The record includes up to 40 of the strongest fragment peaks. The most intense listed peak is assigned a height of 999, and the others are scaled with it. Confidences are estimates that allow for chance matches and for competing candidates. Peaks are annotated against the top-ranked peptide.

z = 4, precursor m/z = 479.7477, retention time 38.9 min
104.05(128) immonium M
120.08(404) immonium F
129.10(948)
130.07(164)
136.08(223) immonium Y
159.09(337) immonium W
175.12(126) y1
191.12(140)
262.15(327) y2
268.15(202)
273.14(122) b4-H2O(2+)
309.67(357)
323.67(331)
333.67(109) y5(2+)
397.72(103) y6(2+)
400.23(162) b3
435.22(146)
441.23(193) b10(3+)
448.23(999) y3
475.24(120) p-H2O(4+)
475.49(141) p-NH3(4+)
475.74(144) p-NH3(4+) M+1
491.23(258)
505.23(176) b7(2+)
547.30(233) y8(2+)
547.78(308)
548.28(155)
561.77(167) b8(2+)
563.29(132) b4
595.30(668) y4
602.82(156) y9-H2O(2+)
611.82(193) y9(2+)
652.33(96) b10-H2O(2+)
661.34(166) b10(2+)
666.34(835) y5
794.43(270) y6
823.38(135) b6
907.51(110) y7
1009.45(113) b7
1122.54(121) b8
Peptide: DRKYMEWLKAFWSR (prob. 0.99)
Modified residues: none; Theoretical neutral mass: 1914.9563 Da; Precursor error: +2.8 ppm; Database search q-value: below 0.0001; Protein: Beta-galactosidase (Amuc_0771, B2UQ71); Position in protein: 212-225; Taxon: Akkermansia muciniphila; Measured neutral mass: 1914.962 Da

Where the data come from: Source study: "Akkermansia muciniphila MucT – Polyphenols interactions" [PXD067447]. The sample derives from Akkermansia muciniphila ATCC BAA-835. Recorded for this sample: strain: MucT (ATCC BAA-835); material: cells; medium: basal medium; treatment: vehicle control; time: 21 h. Proteins were cut into peptides with trypsin. Which instrument and fragmentation? Orbitrap Exploris 480 and HCD.